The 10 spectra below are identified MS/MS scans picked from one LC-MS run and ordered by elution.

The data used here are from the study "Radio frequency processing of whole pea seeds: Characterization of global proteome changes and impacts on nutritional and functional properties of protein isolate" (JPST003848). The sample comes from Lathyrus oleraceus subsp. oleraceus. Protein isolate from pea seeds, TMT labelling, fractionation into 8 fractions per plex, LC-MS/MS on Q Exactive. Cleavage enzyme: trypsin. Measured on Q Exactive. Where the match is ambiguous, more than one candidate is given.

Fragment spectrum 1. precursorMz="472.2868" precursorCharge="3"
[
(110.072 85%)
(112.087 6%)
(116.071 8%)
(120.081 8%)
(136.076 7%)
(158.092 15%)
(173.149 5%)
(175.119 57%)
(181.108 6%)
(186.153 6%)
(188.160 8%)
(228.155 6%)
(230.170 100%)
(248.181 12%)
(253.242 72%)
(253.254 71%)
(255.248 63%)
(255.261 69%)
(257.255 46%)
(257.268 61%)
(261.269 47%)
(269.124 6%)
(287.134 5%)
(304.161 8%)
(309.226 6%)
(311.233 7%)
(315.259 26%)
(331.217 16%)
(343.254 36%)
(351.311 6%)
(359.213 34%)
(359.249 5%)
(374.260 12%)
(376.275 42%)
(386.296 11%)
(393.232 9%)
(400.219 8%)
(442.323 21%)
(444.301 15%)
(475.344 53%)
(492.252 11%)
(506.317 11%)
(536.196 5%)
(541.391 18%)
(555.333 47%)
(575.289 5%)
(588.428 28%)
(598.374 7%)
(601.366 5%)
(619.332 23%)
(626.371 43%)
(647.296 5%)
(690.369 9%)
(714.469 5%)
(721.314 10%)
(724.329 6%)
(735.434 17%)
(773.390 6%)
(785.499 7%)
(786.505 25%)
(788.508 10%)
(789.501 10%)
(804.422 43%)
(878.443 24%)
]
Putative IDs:
  (tmt)-ELM(ox)AHLVK(tmt) (confidence 99%)
Modified residues: a TMT 6/10/11-plex tag on the N-terminus, oxidation on M3 and a TMT 6/10/11-plex tag on K8; Intensity explained: 34%; Cleavages seen: 6 of 7; Measured neutral mass: 1413.839 Da
What each peak is: 230.170 = intact tag, 110.072 = imm H, 475.344 = y2, 555.333 = b3-CH4SO, 626.371 = b4-CH4SO, 376.275 = y1, 359.213 = b1, 588.428 = y3, 619.332 = b3, 331.217 = a1, 444.301 = a2, 690.369 = b4, 359.249 = y1-NH3

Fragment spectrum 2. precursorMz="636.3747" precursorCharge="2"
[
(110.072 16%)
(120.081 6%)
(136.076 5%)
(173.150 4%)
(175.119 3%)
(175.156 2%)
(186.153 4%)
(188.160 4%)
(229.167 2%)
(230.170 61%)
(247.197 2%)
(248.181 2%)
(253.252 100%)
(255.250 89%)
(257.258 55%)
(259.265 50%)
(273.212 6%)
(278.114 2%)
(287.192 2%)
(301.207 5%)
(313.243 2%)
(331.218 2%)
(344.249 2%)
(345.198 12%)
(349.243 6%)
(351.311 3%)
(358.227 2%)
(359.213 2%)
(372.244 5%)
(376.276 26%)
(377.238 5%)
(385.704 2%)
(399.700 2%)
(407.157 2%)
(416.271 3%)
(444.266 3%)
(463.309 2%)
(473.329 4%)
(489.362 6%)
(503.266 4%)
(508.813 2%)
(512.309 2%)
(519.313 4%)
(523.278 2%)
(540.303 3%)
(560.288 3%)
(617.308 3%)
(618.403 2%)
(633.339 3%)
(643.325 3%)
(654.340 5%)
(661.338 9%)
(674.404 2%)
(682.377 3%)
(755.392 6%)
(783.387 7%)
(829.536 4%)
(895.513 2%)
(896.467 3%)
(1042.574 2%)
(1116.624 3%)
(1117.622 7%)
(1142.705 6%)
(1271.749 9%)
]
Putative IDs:
  (tmt)-AAFYVDK(tmt) (confidence 90%)
Modified residues: a TMT 6/10/11-plex tag on the N-terminus and a TMT 6/10/11-plex tag on K7; Intensity explained: 21%; Cleavages seen: 5 of 6; Measured neutral mass: 1270.735 Da
What each peak is: 230.170 = intact tag, 376.276 = y1, 273.212 = a1, 120.081 = imm F, 372.244 = b2, 301.207 = b1, 136.076 = imm Y, 519.313 = b3, 896.467 = b6, 682.377 = b4, 344.249 = a2

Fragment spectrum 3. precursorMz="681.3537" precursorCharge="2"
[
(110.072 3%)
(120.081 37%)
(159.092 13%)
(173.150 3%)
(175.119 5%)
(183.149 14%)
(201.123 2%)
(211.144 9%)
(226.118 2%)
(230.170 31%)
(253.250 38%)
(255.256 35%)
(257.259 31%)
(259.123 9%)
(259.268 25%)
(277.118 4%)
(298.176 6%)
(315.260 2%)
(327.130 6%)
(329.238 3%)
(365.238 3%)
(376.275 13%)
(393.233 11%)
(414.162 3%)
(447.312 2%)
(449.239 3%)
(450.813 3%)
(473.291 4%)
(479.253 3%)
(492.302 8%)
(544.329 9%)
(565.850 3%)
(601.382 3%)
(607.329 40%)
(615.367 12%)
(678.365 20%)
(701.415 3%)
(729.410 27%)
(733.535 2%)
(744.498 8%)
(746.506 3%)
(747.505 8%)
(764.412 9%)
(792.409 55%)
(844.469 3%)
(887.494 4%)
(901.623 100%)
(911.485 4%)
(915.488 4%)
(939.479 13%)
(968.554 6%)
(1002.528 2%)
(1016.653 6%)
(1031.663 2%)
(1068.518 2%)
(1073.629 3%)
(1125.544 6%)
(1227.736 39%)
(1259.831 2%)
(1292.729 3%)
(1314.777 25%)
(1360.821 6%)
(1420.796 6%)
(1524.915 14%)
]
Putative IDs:
  (tmt)-VGSAANWSNNI (confidence 90%)
Modified residues: a TMT 6/10/11-plex tag on the N-terminus; Intensity explained: 14%; Cleavages seen: 7 of 10; Measured neutral mass: 1360.693 Da
What each peak is: 230.170 = intact tag, 729.410 = b6, 159.092 = imm W, 615.367 = b5, 544.329 = b4, 887.494 = a7, 473.291 = b3, 915.488 = b7, 329.238 = b1, 701.415 = a6, 1002.528 = b8
Probable co-eluting peptide: (tmt)-YVDANFEGAPLSPNDPAK(tmt)K(tmt) [z=4] - 376.275 = y1, 492.302 = b2, 607.329 = b3, 678.365 = b4, 733.535 = y2, 792.409 = b5, 901.623 = y4, 939.479 = b6, 1016.653 = y5, 1068.518 = b7, 1125.544 = b8, 1314.777 = y8, 1524.915 = y10

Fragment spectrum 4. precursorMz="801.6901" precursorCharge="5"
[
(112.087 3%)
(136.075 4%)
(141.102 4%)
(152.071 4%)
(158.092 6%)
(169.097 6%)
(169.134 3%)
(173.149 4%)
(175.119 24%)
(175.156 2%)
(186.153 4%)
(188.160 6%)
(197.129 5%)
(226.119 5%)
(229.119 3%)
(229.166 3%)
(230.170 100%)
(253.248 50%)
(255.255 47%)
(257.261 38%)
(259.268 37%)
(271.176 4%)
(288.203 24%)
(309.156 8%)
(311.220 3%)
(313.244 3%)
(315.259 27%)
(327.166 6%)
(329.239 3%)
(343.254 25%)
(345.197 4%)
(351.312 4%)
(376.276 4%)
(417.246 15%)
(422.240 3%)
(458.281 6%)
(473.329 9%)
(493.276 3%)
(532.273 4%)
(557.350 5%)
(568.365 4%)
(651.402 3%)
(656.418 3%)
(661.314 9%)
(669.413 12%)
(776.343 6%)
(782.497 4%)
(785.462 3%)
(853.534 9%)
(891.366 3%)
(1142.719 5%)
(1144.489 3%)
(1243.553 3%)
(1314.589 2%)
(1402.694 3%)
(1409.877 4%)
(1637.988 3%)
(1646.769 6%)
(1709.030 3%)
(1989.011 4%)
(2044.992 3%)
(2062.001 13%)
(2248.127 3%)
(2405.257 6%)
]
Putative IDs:
  (tmt)-VEVVEK(tmt)PVAVEAVEK(tmt)PVVVEEVEK(tmt)PK(tmt) (confidence 90%)
Modified residues: a TMT 6/10/11-plex tag on the N-terminus, a TMT 6/10/11-plex tag on K6, a TMT 6/10/11-plex tag on K15, a TMT 6/10/11-plex tag on K24 and a TMT 6/10/11-plex tag on K26; Intensity explained: 23%; Cleavages seen: 11 of 25; Measured neutral mass: 4003.414 Da
What each peak is: 230.170 = intact tag, 473.329 = y2, 458.281 = b2, 1142.719 = b6, 557.350 = b3, 376.276 = y1, 1409.877 = b9, 656.418 = b4, 785.462 = b5, 1709.030 = b12, 329.239 = b1, 1637.988 = b11

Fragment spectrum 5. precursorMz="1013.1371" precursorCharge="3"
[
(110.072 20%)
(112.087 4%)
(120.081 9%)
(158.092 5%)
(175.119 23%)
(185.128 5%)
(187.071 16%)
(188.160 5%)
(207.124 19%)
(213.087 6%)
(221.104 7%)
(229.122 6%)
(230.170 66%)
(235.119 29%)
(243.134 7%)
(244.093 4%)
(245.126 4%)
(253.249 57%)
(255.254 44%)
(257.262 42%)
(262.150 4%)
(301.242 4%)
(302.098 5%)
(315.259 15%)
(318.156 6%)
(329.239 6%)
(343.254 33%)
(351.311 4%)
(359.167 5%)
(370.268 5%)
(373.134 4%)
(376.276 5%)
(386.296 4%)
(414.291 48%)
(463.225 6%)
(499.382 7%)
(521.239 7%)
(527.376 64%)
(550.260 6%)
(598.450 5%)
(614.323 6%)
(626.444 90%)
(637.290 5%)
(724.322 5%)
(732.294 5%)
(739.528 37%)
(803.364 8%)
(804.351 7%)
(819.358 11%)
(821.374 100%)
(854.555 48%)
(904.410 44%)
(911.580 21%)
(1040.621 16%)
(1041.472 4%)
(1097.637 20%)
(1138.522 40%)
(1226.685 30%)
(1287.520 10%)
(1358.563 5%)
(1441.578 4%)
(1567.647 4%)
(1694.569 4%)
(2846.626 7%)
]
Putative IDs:
  [+229.1629]-IALVIDGEGELEM[+15.9949]AC[+45.9877]PHM[+15.9949]PSSSSNSR (confidence 90%)
Measured neutral mass: 3036.389 Da
What each peak is: 821.374 = y8, 626.444 = b4, 230.170 = intact tag, 527.376 = b3, 854.555 = b6, 414.291 = b2, 904.410 = y9-CH4SO, 1138.522 = y11-CH4SO, 739.528 = b5, 343.254 = b1, 1226.685 = b10, 235.119 = int PH, 175.119 = y1, 911.580 = b7, 110.072 = imm H, 1097.637 = b9, 207.124 = int PH-CO, 1040.621 = b8, 187.071 = int GE, 315.259 = a1, 1287.520 = y12-CH4SO, 803.364 = y8-H2O, 499.382 = a3, 243.134 = int EL, 804.351 = y8-NH3, 550.260 = y5, 463.225 = y4, 637.290 = y6, 158.092 = y1-NH3, 598.450 = a4, 724.322 = y7, 302.098 = int DGE, 1358.563 = y13-CH4SO, 185.128 = int AL, 359.167 = y3-NH3, 373.134 = int GEGE, 386.296 = a2, 244.093 = int GEG, 1041.472 = y10-CH4SO, 112.087 = imm R-NH3, 262.150 = y2, 245.126 = y2-NH3

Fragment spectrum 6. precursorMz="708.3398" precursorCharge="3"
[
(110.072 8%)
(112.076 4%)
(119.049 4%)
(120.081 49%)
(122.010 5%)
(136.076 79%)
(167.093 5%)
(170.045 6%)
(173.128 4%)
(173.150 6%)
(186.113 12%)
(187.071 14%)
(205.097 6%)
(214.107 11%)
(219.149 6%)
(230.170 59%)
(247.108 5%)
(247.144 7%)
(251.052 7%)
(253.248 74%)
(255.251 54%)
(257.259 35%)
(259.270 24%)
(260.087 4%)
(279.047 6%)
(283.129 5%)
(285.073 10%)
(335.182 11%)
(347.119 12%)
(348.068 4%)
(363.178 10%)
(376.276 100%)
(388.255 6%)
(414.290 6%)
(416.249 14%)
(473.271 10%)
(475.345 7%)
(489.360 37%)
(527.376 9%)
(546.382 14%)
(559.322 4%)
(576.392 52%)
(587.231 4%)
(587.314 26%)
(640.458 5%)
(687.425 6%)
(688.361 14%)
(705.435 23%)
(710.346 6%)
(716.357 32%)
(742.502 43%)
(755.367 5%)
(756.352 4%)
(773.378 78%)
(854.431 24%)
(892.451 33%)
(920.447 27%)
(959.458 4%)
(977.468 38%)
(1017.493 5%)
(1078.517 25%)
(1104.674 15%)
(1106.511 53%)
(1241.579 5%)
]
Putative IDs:
  [+229.1629]-WGNEGFGEYC[+45.9877]ESLK[+229.1629] (confidence 90%)
Measured neutral mass: 2121.998 Da
What each peak is: 376.276 = y1, 136.076 = imm Y, 773.378 = b5, 230.170 = intact tag, 1106.511 = b8, 576.392 = y3, 120.081 = imm F, 977.468 = b7, 489.360 = y2, 892.451 = a6, 716.357 = b4, 920.447 = b6, 587.314 = b3, 1078.517 = a8, 854.431 = y5, 705.435 = y4, 688.361 = a4, 187.071 = int EG, 416.249 = b1, 473.271 = b2, 251.052 = int C[+45.9877]E-CO, 279.047 = int C[+45.9877]E, 687.425 = y4-H2O, 205.097 = int GF, 388.255 = a1, 755.367 = b5-H2O, 1017.493 = y6, 756.352 = b5-NH3, 959.458 = b7-H2O, 559.322 = a3

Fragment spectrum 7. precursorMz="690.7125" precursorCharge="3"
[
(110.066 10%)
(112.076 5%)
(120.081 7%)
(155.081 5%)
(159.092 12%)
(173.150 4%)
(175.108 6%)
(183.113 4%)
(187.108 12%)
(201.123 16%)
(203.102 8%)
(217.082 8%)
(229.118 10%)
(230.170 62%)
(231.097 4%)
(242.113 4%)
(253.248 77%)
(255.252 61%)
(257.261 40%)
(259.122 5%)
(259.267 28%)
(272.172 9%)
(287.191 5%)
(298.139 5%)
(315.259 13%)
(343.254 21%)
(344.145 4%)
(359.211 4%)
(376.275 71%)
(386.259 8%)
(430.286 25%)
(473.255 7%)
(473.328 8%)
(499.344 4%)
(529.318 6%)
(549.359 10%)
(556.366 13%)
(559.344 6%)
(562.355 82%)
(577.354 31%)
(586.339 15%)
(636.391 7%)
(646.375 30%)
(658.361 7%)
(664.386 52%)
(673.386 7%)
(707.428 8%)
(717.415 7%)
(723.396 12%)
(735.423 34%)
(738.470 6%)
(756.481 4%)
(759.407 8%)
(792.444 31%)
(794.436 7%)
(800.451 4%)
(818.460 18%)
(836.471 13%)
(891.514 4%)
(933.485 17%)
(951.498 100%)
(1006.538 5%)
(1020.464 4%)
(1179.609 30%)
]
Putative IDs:
  (tmt)-ISFSATDIDVTEWK(tmt) (confidence 99%)
Modified residues: a TMT 6/10/11-plex tag on the N-terminus and a TMT 6/10/11-plex tag on K14; Intensity explained: 66%; Cleavages seen: 12 of 13; Measured neutral mass: 2069.116 Da
What each peak is: 951.498 = b7, 562.355 = y2, 376.275 = y1, 230.170 = intact tag, 664.386 = b4, 735.423 = b5, 577.354 = b3, 792.444 = y4, 1179.609 = b9, 646.375 = b4-H2O, 430.286 = b2, 343.254 = b1, 818.460 = b6-H2O, 933.485 = b7-H2O, 201.123 = int VT, 315.259 = a1, 836.471 = b6, 159.092 = imm W, 549.359 = a3, 229.118 = int DI, 203.102 = int TE-CO, 217.082 = int TD, 707.428 = a5, 120.081 = imm F, 673.386 = y3-H2O, 717.415 = b5-H2O, 636.391 = a4, 559.344 = b3-H2O, 1006.538 = y6, 344.145 = int DID, 891.514 = y5, 183.113 = int VT-H2O, 231.097 = int TE

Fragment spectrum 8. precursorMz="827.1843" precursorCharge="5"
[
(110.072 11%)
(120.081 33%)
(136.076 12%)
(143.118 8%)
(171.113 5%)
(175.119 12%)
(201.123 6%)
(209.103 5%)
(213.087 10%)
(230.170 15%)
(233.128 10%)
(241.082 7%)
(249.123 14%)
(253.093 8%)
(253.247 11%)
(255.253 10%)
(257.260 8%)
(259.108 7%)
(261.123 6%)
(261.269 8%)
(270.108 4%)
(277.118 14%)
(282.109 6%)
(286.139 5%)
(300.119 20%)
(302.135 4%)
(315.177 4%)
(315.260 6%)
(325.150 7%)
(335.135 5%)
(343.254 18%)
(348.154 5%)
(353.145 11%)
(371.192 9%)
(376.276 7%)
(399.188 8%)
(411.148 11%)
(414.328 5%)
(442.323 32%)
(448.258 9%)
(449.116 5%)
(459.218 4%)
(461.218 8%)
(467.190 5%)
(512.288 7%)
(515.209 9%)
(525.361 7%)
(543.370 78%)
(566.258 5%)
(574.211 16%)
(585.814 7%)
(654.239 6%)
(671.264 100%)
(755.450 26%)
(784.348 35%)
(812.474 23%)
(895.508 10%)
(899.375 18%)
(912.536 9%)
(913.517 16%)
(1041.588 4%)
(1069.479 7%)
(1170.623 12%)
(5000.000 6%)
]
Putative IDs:
  [+229.1629]-LVTPDGTQEFEC[+45.9877]PSDVYILDHAEEVGIDLPYSC[+45.9877]R (confidence 90%)
Measured neutral mass: 4130.885 Da
What each peak is: 671.264 = y5, 543.370 = b3, 784.348 = y6, 120.081 = imm F, 442.323 = b2, 755.450 = b5, 812.474 = b6, 300.119 = int PSD, 343.254 = b1, 899.375 = y7, 574.211 = y4, 913.517 = b7, 230.170 = intact tag, 277.118 = int EF, 249.123 = int EF-CO, 136.076 = imm Y, 175.119 = y1, 1170.623 = b9, 110.072 = imm H, 411.148 = y3, 233.128 = int PY-CO, 213.087 = int PD, 895.508 = b7-H2O, 399.188 = int PSDV, 143.118 = int GI-CO, 253.093 = int DH, 1069.479 = y9, 259.108 = int EF-H2O, 525.361 = b3-H2O, 654.239 = y5-NH3, 282.109 = int PSD-H2O, 201.123 = int VT, 261.123 = int PY, 315.260 = a1, 449.116 = int C[+45.9877]PSD, 286.139 = int EVG, 209.103 = int HA, 171.113 = int GI, 414.328 = a2, 348.154 = int PYS, 467.190 = int HAEE, 302.135 = int SDV, 270.108 = int PDG

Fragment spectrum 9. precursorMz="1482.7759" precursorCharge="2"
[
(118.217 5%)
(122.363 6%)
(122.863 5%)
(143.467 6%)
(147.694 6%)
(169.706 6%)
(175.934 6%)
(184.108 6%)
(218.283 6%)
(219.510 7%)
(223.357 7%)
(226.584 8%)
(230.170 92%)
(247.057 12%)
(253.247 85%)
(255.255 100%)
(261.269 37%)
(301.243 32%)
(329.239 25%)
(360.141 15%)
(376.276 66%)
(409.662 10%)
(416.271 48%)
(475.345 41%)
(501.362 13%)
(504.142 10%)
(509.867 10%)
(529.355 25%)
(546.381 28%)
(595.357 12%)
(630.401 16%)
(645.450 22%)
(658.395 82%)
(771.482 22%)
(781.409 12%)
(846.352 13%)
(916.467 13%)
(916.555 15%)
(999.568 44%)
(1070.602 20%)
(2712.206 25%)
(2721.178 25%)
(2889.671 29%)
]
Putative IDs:
  [+229.1629]-VSLELGGNAPC[+45.9877]IVFDDADLDVAVK[+229.1629] (confidence 90%)
Measured neutral mass: 2963.537 Da
What each peak is: 230.170 = intact tag, 658.395 = b4, 376.276 = y1, 416.271 = b2, 999.568 = b8, 475.345 = y2, 301.243 = a1, 546.381 = y3, 529.355 = b3, 329.239 = b1, 645.450 = y4, 771.482 = b5, 1070.602 = b9, 630.401 = a4, 360.141 = int PC[+45.9877]I, 501.362 = a3, 247.057 = int PC[+45.9877]

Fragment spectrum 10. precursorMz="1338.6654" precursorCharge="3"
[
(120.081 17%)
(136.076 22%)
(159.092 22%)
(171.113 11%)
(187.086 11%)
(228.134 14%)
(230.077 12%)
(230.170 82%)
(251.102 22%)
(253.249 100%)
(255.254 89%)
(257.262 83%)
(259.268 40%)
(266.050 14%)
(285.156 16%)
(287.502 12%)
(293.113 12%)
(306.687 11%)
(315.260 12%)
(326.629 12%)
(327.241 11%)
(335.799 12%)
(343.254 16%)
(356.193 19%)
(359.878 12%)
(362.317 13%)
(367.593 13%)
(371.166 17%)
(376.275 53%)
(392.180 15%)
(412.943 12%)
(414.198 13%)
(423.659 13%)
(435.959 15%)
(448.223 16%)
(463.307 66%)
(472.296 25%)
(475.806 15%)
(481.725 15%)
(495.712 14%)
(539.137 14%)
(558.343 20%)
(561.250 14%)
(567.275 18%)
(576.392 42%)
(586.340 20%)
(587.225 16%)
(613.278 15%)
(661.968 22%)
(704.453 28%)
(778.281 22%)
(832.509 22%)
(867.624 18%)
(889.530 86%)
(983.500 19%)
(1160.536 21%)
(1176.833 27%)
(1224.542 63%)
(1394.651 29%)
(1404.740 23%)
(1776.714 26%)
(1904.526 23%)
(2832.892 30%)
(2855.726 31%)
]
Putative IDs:
  (tmt)-LENM(ox)NDFDLGLNALDYEVWLGDDNIGGAQLSK(tmt) (confidence 90%)
Modified residues: a TMT 6/10/11-plex tag on the N-terminus, oxidation on M4 and a TMT 6/10/11-plex tag on K32; Intensity explained: 44%; Cleavages seen: 11 of 31; Measured neutral mass: 4012.974 Da
What each peak is: 889.530 = y7, 230.170 = intact tag, 463.307 = y2, 1224.542 = b8, 376.275 = y1, 576.392 = y3, 1394.651 = b10, 704.453 = y4, 472.296 = b2, 159.092 = imm W, 832.509 = y6, 136.076 = imm Y, 1160.536 = b8-CH4SO, 586.340 = b3, 558.343 = a3, 356.193 = int GLNA, 120.081 = imm F, 285.156 = int GLN, 343.254 = b1, 392.180 = int LDY, 228.134 = int IGG, 414.198 = int NALD, 315.260 = a1